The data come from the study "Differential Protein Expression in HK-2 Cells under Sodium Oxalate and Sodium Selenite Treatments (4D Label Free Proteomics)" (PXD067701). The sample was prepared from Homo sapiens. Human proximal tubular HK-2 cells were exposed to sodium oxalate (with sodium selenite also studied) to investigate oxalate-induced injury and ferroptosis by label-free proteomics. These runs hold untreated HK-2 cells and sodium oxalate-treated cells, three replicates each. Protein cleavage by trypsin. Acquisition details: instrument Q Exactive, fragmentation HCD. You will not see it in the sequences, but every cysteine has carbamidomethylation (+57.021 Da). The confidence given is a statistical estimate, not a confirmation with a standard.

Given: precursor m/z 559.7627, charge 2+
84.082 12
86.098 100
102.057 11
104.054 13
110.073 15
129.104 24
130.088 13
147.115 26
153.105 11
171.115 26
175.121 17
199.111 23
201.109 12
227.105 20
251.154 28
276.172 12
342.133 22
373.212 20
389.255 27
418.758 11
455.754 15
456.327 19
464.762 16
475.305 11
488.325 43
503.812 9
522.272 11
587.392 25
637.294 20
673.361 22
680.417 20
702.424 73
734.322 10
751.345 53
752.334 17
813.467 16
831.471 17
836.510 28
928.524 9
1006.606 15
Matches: unassigned